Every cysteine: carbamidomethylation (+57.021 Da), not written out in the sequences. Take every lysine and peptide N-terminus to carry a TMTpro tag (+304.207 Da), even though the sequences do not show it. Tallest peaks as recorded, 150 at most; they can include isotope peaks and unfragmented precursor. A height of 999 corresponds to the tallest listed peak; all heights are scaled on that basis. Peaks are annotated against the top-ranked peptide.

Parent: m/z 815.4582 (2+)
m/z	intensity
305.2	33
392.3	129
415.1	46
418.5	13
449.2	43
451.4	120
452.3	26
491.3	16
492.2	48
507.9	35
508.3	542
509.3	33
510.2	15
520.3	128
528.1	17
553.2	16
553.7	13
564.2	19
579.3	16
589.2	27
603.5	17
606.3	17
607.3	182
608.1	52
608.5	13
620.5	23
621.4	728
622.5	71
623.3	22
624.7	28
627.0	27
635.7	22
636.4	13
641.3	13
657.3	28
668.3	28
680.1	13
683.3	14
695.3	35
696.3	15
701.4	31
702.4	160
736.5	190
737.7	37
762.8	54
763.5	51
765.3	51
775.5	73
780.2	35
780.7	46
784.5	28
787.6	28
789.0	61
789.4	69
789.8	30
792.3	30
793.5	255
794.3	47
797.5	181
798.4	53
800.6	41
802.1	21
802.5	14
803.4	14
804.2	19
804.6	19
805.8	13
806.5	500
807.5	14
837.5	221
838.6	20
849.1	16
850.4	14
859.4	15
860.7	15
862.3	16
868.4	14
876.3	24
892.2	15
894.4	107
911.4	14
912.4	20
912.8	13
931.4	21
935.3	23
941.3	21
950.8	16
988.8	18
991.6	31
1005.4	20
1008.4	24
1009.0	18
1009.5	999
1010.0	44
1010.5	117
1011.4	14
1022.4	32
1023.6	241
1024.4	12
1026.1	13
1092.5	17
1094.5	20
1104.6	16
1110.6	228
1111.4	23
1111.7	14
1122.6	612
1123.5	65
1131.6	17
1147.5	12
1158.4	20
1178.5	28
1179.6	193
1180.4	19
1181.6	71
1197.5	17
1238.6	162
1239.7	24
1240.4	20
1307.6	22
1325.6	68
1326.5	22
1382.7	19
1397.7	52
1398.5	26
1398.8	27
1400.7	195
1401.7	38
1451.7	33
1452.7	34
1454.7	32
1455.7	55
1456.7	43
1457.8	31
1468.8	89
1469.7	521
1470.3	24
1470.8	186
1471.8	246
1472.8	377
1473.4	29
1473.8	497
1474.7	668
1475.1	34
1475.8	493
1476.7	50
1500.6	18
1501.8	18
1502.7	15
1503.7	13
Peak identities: b1 392.3 | b2 449.2 | y1 451.4 | y1 isotope 452.3 | a3 492.2 | y2 508.3 | y2 isotope 509.3 | b3 520.3 | b4 607.3 | b4 isotope 608.1 | y3 621.4 | y3 isotope 622.5 | y4 736.5 | b5-H2O 775.5 | b5 793.5 | b5 isotope 794.3 | p-H2O++ 806.5 | y5 837.5 | y5 isotope 838.6 | b6 894.4 | b7-H2O 991.6 | b7 1009.5 | y6 1023.6 | y6 isotope 1024.4 | y7 1110.6 | b8 1122.6 | b8 isotope 1123.5 | b9 1179.6 | b9 isotope 1180.4 | y8 1181.6 | y9 1238.6 | y9 isotope 1239.7
Possible sequences:
#1 SGASWTDIGK, very high
Elemental formula: C60[13C]14H118N14[15N]4O22
Monoisotopic mass: 1628.9019 Da
Intensity explained: 49%
Stretches of unproven order: none

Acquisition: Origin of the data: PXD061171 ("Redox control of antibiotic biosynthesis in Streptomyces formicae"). The sample was prepared from Streptomyces formicae. Digest: trypsin. Acquired on Orbitrap Eclipse with CID. Expect fragment mass errors of up to 0.5 m/z.